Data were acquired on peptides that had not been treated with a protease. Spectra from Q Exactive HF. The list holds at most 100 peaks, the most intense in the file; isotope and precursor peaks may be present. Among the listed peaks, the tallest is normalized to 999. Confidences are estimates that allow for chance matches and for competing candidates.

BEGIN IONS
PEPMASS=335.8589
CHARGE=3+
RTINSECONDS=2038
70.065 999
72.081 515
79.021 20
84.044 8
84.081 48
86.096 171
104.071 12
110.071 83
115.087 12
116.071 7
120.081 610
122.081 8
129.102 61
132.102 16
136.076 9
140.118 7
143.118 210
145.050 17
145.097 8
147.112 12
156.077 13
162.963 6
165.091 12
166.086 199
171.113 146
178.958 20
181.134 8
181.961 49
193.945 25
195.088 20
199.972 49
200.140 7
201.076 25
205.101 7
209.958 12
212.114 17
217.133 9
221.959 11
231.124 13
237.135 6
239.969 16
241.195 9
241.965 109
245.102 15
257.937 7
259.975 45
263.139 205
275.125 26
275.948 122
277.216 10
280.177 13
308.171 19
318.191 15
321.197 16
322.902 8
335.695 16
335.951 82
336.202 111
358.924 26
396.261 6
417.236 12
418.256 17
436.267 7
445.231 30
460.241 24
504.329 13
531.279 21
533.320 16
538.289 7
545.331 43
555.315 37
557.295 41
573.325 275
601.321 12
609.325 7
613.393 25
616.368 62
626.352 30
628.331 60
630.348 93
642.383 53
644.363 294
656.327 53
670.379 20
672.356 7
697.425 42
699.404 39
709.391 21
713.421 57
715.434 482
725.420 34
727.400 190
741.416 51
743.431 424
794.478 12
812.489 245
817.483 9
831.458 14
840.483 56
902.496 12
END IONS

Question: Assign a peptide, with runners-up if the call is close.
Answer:
* VAKHHGIPF, confident

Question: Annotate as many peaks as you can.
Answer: 166.086 [y1], 263.139 [y2], 171.113 [b2], 436.267 [b4], 573.325 [b5], 630.348 [b6], 743.431 [b7], 840.483 [b8], 418.256 [b4-H2O], 555.315 [b5-H2O], 725.420 [b7-H2O], 143.118 [a2], 545.331 [a5], 715.434 [a7], 812.489 [a8], 195.088 [int(HG)], 200.140 [int(AK)], 275.125 [int(HH)], 308.171 [int(HGI)], 445.231 [int(HHGI)], 460.241 [int(KHHG)], 70.065 [imm P], 72.081 [imm V], 84.081 [imm K-NH3], 86.096 [imm L/I], 110.071 [imm H], 120.081 [imm F]